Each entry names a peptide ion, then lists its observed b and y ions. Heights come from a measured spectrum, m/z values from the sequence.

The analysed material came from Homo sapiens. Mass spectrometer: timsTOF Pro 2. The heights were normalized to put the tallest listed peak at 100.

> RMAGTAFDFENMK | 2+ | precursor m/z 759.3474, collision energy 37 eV
(392.1962, 86)(y3) (416.2075, 54)(b4) (521.2388, 52)(y4) (588.2922, 100)(b6) (668.3073, 40)(y5) (735.3607, 67)(b7)
(850.3876, 45)(b8) (997.4560, 61)(b9) (1126.4987, 64)(b10) (1240.5415, 93)(b11) (1371.5820, 15)(b12)

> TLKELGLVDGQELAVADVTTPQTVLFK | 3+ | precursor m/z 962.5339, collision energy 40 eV
(343.2340, 89)(b3) (407.2653, 58)(y3) (472.2766, 58)(b4) (585.3607, 37)(b5) (642.3457, 30)(b12(2+)) (642.3821, 27)(b6)
(734.4063, 82)(b14(2+)) (755.4662, 12)(b7) (783.9405, 73)(b15(2+)) (819.4590, 51)(b16(2+)) (832.4927, 38)(y7) (854.5346, 56)(b8)
(876.9725, 100)(b17(2+)) (926.5068, 49)(b18(2+)) (933.5404, 33)(y8) (977.0306, 29)(b19(2+)) (1027.5544, 44)(b20(2+)) (1034.5881, 42)(y9)
(1133.6565, 47)(y10) (1248.6835, 61)(y11) (1283.6842, 31)(b12) (1296.7102, 56)(b25(2+)) (1319.7206, 40)(y12) (1370.2444, 50)(b26(2+))
(1396.7682, 37)(b13) (1418.7889, 57)(y13) (1467.8053, 12)(b14)

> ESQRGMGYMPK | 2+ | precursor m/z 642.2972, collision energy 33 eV
(244.1656, 65)(y2) (375.2061, 58)(y3) (501.2416, 32)(b4) (538.2694, 48)(y4) (558.2631, 53)(b5) (595.2908, 70)(y5)
(689.3035, 59)(b6) (726.3314, 51)(y6) (746.3250, 54)(b7) (783.3528, 70)(y7) (909.3883, 68)(b8) (1040.4288, 100)(b9)

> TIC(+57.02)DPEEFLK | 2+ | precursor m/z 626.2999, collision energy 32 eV
(260.1969, 56)(y2) (375.1697, 29)(b3) (490.1966, 41)(b4) (536.3079, 41)(y4) (665.3505, 28)(y5) (716.2920, 31)(b6)
(762.4033, 100)(y6) (845.3345, 38)(b7) (877.4302, 53)(y7) (992.4030, 28)(b8) (1037.4608, 88)(y8) (1150.5449, 21)(y9)